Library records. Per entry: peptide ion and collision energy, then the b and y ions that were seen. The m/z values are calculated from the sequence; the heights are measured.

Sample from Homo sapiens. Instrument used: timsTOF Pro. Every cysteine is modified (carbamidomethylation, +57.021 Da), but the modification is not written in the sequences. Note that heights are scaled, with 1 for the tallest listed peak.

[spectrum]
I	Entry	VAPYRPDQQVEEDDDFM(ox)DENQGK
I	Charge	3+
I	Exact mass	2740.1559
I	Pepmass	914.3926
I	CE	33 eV
m/e;Int.;annotation
332.193;1.00;y3
446.236;0.36;y4
528.267;0.97;b9++
575.278;0.77;y5
577.801;0.87;b10++
587.330;0.26;b5
690.305;0.37;y6
706.844;0.71;b12++
729.770;0.45;y12++
794.291;0.82;y13++
799.410;0.61;b7
837.341;0.30;y7
879.384;0.57;b15++
927.468;0.19;b8
971.884;0.61;y16++
984.409;0.66;y8
1055.527;0.08;b9
1099.436;0.43;y9
1148.471;0.65;b19++
1154.595;0.32;b10
1205.492;0.88;b20++
1214.463;0.24;y10
1237.506;0.42;y20++
1286.032;0.32;y21++
1329.490;0.37;y11

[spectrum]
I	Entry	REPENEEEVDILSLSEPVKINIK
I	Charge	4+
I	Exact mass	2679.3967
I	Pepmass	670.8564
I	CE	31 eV
m/e;Int.;annotation
374.240;0.90;y3
383.204;0.59;b3
614.369;1.00;y11++
626.289;0.82;b5
670.911;0.92;y12++
834.501;0.92;y15++
884.374;0.66;b7
1013.417;0.30;b8
1140.699;0.44;y10

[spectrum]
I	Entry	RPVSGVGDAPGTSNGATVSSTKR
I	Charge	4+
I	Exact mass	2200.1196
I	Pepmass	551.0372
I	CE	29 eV
m/e;Int.;annotation
497.283;0.53;b5
578.326;0.65;y5
653.373;1.00;b7
677.394;0.16;y6
768.400;0.40;b8
778.442;0.08;y7
803.395;0.42;y17++
993.511;0.52;b11

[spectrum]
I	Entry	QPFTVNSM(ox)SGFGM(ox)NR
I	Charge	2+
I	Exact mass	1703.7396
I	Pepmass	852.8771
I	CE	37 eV
m/e;Int.;annotation
226.119;1.00;b2
373.187;0.29;b3
436.197;0.65;y3
493.219;0.36;y4
573.303;0.06;b5
697.309;0.06;y6
784.341;0.17;y7
921.413;0.74;b8
931.376;0.40;y8
1018.408;0.47;y9
1231.519;0.28;y11

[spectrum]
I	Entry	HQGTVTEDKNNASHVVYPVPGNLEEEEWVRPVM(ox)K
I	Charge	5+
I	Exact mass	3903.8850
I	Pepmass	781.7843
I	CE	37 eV
m/e;Int.;annotation
294.148;1.00;y2
466.263;0.74;y7++
490.269;0.83;y4
523.262;0.77;b5
595.305;0.51;y9++
624.310;0.67;b6
646.370;0.71;y5
724.348;0.40;y11++
745.439;0.23;y6
753.353;0.52;b7
760.348;0.72;b14++
837.911;0.98;y13++
859.416;0.62;b16++
914.949;0.66;y15++
931.518;0.56;y7
940.948;0.78;b17++
1013.009;0.72;y17++
1039.009;0.41;b19++